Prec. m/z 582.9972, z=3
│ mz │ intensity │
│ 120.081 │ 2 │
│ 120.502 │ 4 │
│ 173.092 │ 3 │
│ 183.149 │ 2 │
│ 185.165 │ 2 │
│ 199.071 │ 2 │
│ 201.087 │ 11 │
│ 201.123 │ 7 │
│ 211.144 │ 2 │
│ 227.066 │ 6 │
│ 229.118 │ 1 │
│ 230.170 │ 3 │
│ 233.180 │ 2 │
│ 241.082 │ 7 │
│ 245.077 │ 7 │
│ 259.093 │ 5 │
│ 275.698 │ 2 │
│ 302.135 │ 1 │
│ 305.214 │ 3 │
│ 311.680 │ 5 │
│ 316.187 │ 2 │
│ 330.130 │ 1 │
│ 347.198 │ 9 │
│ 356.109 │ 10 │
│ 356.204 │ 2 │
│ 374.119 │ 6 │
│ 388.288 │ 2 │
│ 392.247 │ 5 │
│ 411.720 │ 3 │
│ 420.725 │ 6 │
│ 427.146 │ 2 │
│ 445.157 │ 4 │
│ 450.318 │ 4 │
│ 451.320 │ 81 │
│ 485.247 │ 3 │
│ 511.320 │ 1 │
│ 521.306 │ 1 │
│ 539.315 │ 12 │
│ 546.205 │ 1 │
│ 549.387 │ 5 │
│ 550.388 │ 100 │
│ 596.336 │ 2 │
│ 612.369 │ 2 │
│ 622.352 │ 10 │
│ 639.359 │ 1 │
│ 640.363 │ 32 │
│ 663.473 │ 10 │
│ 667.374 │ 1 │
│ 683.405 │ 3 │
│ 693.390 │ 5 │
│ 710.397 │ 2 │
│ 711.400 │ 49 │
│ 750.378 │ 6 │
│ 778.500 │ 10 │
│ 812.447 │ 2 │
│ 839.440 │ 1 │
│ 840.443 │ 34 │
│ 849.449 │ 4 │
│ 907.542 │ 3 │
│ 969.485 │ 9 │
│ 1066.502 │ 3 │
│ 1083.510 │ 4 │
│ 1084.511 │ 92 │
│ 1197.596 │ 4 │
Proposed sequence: [TMTpro]-SFTAEEDIVK[TMTpro]
How sure: very high
Modifications: a TMTpro tag on the N-terminus and a TMTpro tag on K10
Theoretical neutral mass: 1745.9697 Da
Precursor mass error: +0.1 ppm
Intensity explained: 87%
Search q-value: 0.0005
Source protein: AP-3 complex subunit beta-2 (Ap3b2, Q9JME5)
Species: Mus musculus
Neutral mass: 1745.970 Da
Peak labels: 451.320 y1; 550.388 y2; 275.698 y2^2+; 663.473 y3; 778.500 y4; 907.542 y5; 392.247 b1; 539.315 b2; 640.363 b3; 711.400 b4; 840.443 b5; 969.485 b6; 1084.511 b7; 1197.596 b8; 521.306 b2-H2O; 622.352 b3-H2O; 693.390 b4-H2O; 1066.502 b7-H2O; 511.320 a2; 612.369 a3; 683.405 a4; 812.447 a5; 173.092 TA internal; 201.087 AE internal; 201.123 DI-CO internal; 227.066 ED-H2O internal; 229.118 DI internal; 241.082 EE-H2O internal; 245.077 ED internal; 259.093 EE internal; 302.135 TAE internal; 330.130 AEE internal; 356.109 EED-H2O internal; 374.119 EED internal; 445.157 AEED internal; 120.081 Imm-F; 305.214 cleaved tag

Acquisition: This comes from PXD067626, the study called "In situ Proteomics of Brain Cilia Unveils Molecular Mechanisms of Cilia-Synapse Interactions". The sample comes from Mus musculus. The sample: extract: streptavidin-enriched biotinylated proteins; fraction: fraction 4. Protein digestion was performed with trypsin. Ions fragmented via HCD.